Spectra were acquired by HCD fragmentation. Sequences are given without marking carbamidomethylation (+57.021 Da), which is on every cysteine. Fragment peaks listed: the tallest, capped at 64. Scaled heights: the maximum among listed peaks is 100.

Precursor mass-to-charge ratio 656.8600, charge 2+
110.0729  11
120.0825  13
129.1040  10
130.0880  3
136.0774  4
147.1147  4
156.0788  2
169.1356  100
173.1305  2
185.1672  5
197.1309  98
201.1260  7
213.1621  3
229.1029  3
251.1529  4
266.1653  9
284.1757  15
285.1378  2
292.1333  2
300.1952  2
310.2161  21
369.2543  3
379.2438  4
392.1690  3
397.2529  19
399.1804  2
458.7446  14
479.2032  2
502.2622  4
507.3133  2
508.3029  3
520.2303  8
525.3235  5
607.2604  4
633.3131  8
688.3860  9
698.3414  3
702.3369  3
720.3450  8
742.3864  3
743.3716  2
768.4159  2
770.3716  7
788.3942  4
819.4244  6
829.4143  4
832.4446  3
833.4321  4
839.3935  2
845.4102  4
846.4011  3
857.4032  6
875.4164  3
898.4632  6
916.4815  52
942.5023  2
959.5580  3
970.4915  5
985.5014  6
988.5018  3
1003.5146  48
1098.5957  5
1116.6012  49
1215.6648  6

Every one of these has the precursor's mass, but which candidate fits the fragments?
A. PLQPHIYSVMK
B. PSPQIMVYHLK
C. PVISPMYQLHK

Which one? C, PVISPMYQLHK.

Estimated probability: 0.99
Marked peaks: 169.1356 -> a2 | 197.1309 -> b2 | 916.4815 -> y7 | 1116.6012 -> y9 | 1003.5146 -> y8 | 310.2161 -> b3 | 397.2529 -> b4 | 284.1757 -> y2 | 458.7446 -> y7 2+ | 110.0729 -> Imm-H | 129.1040 -> y1-H2O | 688.3860 -> y5 | 266.1653 -> y2-H2O | 633.3131 -> int. PMYQL | 520.2303 -> int. PMYQ | 770.3716 -> int. PMYQLH | 201.1260 -> int. IS | 819.4244 -> y6 | 985.5014 -> y8-H2O | 1215.6648 -> y10 | 898.4632 -> b8-H2O | 525.3235 -> y4 | 185.1672 -> int. VI-CO | 1098.5957 -> y9-H2O | 251.1529 -> int. LH | 502.2622 -> y8 2+ | 147.1147 -> y1 | 136.0774 -> Imm-Y | 229.1029 -> int. PM | 213.1621 -> int. VI | 392.1690 -> int. PMY | 130.0880 -> y1-NH3 | 369.2543 -> a4 | 300.1952 -> int. VIS | 292.1333 -> int. YQ | 173.1305 -> int. IS-CO | 507.3133 -> y4-H2O | 479.2032 -> int. SPMY